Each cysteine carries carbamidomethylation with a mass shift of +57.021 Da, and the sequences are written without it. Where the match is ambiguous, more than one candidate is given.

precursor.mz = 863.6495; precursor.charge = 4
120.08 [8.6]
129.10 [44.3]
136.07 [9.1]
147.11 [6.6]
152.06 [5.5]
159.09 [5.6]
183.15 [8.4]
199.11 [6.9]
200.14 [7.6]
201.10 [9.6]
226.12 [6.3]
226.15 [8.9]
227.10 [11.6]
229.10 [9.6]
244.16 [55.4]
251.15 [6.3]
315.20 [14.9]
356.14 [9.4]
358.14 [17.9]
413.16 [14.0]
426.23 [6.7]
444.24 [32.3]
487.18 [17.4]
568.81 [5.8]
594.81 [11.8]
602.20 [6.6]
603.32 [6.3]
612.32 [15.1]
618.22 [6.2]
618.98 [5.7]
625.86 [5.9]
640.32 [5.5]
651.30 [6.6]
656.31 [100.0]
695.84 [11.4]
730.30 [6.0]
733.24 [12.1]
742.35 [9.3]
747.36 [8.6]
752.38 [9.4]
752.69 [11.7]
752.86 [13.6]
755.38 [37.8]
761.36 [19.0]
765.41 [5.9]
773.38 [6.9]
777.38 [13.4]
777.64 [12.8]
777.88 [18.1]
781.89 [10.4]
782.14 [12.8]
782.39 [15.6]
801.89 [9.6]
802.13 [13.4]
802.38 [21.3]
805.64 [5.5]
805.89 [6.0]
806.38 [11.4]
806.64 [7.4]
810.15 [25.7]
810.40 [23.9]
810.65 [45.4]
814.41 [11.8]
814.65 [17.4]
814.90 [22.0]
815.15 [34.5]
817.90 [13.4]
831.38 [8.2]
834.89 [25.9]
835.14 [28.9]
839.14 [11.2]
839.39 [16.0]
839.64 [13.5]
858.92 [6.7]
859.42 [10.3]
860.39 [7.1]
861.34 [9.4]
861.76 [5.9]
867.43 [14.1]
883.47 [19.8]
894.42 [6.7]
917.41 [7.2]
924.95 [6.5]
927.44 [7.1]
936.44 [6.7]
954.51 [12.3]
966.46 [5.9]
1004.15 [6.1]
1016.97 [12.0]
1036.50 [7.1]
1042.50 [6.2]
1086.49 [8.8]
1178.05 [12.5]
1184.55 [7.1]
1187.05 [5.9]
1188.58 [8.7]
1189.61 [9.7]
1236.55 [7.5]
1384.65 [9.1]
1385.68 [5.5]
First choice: MPEEMDKPLISLHLVDS(ph)DSS(ph)LAKVPDEAPK, 70% / MPEEMDKPLISLHLVDS(ph)DS(ph)SLAKVPDEAPK, 15% / MPEEMDKPLISLHLVDSDS(ph)S(ph)LAKVPDEAPK, 10%
Protein's organism: Homo sapiens
Neutral mass: 3450.569 Da
Ions assigned (top candidate): 147.11 = y1 +K, 244.16 = y2 +P, 315.20 = y3 +A, 444.24 = y4 +E, 656.31 = y6 +PD, 755.38 = y7 +V, 883.47 = y8 +K, 954.51 = y9 +A, 229.10 = b2 +MP, 358.14 = b3 +E, 487.18 = b4 +E, 618.22 = b5 +M, 733.24 = b6 +D, 861.34 = b7 +K, 1184.55 = b10 +PLI, 1384.65 = b12 +SL, 761.36 = b13++ +H, 817.90 = b14++ +L, 867.43 = b15++ +V, 924.95 = b16++ +D, 129.10 = y1-H2O, 226.15 = y2-H2O, 426.23 = y4-H2O, 568.81 = y11-H3PO4++, 612.32 = y12-H3PO4++, 860.39 = y16-H3PO4++, 858.92 = b15-NH3++, 1016.97 = b18-H3PO4++, 201.10 = a2, 839.14 = p-H3PO4++++, 356.14 = int(PEE), 413.16 = int(PDEA), 602.20 = int(PEEMD), 730.30 = int(PEEMDK), 839.39 = p-H3PO4++++ isotope, 839.64 = p-H3PO4++++ 2nd isotope, 859.42 = b15-NH3++ isotope

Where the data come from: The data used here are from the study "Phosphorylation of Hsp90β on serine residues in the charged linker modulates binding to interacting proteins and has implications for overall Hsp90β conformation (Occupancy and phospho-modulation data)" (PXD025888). Species sampled: Homo sapiens. Acquisition was done on Orbitrap Fusion.